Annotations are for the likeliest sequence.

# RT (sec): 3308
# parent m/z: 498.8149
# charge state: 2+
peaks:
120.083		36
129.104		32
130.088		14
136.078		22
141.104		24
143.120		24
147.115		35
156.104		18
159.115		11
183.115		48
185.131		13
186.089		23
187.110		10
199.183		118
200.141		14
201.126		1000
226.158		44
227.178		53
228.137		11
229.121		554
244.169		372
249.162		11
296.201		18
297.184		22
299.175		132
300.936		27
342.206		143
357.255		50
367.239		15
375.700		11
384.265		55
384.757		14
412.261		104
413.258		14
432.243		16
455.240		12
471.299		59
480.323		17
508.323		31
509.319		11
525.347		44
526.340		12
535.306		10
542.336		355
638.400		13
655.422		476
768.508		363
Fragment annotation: y1 +K 147.12; y2 +P 244.17; y3 +L 357.26; y4 +N 471.30; y5 +A 542.34; y6 +L 655.42; y7 +L 768.51; y7^2+ 384.76; b2 +DL 229.12; b3 +L 342.21; y1-H2O 129.10; y1-NH3 130.09; y2-H2O 226.16; y6-NH3 638.40; b5-H2O 508.32; a2 201.13; LA internal 185.13; AN internal 186.09; LL-CO internal 199.18; NL-CO internal 200.14; LL internal 227.18; NL internal 228.14; LAN internal 299.18; LLAN internal 412.26
Best match: DLLLANLPK
How sure: 99%
Modified residues: none
Chemical formula: C46H81N11O13
Matched intensity: 89%
Cleavages seen: 7 of 8
From protein: Methionyl-tRNA formyltransferase (fmt, A0A9Q3T043)
Protein positions: 177-185
Taxon: Leuconostoc gasicomitatum
Measured neutral mass: 995.615 Da

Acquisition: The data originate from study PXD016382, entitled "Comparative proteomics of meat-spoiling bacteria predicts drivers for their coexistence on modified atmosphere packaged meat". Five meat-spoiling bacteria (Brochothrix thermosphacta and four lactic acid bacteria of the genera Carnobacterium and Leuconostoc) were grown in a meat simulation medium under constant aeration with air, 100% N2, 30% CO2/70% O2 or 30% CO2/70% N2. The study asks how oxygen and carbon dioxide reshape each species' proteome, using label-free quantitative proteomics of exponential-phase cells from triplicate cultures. Sample conditions: material: bacterial cells; medium: meat simulation medium; time: exponential growth phase. Enzyme used for proteolysis: trypsin. Note that the data were acquired on Q Exactive HF-X with HCD fragmentation.